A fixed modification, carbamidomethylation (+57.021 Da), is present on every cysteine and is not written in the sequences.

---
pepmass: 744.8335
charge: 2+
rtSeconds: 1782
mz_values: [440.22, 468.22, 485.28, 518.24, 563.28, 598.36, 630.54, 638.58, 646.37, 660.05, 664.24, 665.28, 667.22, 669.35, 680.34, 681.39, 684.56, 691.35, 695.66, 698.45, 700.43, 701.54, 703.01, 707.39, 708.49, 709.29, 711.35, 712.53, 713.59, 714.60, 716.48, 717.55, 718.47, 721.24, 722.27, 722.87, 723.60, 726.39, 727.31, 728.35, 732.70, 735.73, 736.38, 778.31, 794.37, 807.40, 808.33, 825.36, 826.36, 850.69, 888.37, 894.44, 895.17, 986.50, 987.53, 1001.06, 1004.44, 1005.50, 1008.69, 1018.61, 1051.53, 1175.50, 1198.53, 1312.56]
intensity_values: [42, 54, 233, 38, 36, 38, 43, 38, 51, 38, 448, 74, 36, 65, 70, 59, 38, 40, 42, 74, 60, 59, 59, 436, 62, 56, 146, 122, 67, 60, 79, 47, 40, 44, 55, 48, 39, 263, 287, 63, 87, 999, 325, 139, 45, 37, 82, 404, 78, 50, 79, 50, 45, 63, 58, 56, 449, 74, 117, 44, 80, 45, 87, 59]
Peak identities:
b5-NH3	468.22
b5	485.28
y6-H2O	646.37
y6	664.24
y6 M+1	665.28
b7	711.35
p-H2O++	735.73
y7	778.31
b8-H2O	807.40
b8-NH3	808.33
b8	825.36
b8 M+1	826.36
a9	894.44
y9-H2O	986.50
y9	1004.44
y9 M+1	1005.50
b10	1051.53
y11	1175.50
b11	1198.53
b12	1312.56
Top hit: ALEGNPENPEFNTG [99%]
Precursor mass error: -0.3 ppm | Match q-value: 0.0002 | Order not shown by the fragments: A1-E3, G4-N5, P6-E7, P9-E10, T13-G14

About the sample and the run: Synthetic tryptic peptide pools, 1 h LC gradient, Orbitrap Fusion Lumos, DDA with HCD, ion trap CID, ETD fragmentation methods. Conditions of this sample: run type: standard; material: synthetic tryptic peptide pool. Precursor fragmentation: CID. MS2 resolution: low (0.5 m/z tolerance). These are synthetic peptides, not a digest.